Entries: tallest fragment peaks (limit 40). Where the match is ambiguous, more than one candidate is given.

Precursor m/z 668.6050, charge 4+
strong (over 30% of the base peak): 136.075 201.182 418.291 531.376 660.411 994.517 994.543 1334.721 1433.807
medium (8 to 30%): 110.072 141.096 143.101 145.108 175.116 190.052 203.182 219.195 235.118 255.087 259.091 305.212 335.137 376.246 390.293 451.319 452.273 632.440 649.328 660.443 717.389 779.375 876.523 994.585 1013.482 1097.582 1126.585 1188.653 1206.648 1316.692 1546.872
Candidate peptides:
* [+304.2054]-LLEYGNMLVQEQENVK[+304.2054]R	99%
Monoisotopic mass: 2670.4624 Da
Explained intensity: 52%
Order taken from the database: Y4-N6, E11-K16
What each peak is: y1+ +R 175.12; y7+ 1206.65; y8+ +Q 1334.72; y9+ +V 1433.81; y9++ 717.39; y10+ +L 1546.87; b1+ +[+304.2054]-L 418.29; b2+ +L 531.38; b3+ +E 660.41; b6+ +YGN 994.54; y7-H2O+ 1188.65; y8-H2O+ 1316.69; a1+ 390.29; Imm-Y 136.08; tag ion 305.21

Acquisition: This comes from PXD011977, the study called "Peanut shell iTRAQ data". The sample was sourced from Arachis hypogaea. Sample details: run type: fraction series; material: shell; extract: high-pH reversed-phase peptide fraction; itraq channels: mixed treatment conditions. The enzyme used for digestion was trypsin. The data come from TripleTOF 5600.